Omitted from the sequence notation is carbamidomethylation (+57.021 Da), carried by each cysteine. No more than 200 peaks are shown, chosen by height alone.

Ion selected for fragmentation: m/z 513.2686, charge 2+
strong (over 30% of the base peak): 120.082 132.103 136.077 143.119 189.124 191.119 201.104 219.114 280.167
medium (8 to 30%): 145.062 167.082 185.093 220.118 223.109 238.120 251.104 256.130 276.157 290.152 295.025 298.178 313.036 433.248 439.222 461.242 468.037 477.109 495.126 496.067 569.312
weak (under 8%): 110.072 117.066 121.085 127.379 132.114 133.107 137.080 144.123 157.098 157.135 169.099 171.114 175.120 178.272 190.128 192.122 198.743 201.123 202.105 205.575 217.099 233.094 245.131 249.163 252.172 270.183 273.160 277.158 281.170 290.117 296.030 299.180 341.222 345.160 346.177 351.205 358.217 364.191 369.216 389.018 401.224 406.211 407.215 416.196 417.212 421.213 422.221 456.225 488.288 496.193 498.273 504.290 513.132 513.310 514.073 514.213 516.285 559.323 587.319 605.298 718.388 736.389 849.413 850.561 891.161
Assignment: AFAPSLYSGL (confident, 99%)
Modified residues: none; Elemental formula: C49H72N10O14; Theoretical neutral mass: 1024.5229 Da; Intensity explained: 73%; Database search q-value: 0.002; Protein: B-cell lymphoma 6 protein (BCL6, P41182); Organism: Homo sapiens; Precursor neutral mass: 1024.523 Da
Ion assignments:
ion	m/z
b2-18	201.104
a2	191.119
b2	219.114
y1	132.103
y2	189.124
imm(Y)	136.077
imm(F)	120.082
int(PSL-18)	280.167
int(PSL)	298.178
y3	276.157
int(SG)	145.062
int(PS)	185.093
int(PS-18)	167.082
int(YS)	251.104
b3	290.152
int(YS-28)	223.109
y4	439.222
b6-18	569.312
int(APS-18)	238.120
int(PSLY)	461.242
int(APS)	256.130
b2 isotope	220.118
b6	587.319
int(APSL)	369.216
int(LY)	277.158
a2 isotope	192.122
y4-18	421.213
y7	736.389
int(PSL) isotope	299.180
y2-18	171.114
b2-18 isotope	202.105
int(SLY)	364.191
y2 isotope	190.128
int(YS-18)	233.094
int(SL)	201.123
int(LY-28)	249.163
imm(F) isotope	121.085
imm(Y) isotope	137.080
int(PSL-18) isotope	281.170
int(PS-28)	157.098
int(SG-28)	117.066
int(PSLYSG)	605.298
y1 isotope	133.107
int(AP)	169.099
y7-18	718.388
b5-18	456.225
y4-18 isotope	422.221
int(SLY-18)	346.177

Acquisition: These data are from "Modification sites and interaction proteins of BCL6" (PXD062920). The biological material was derived from Homo sapiens. Sample details: material: BCL6 immunocomplex gel band; extract: BCL6 immunoprecipitation, in-gel trypsin digest; treatment: bait: BCL6. enzyme=trypsin. Spectra from Orbitrap Fusion Lumos, fragmentation method HCD.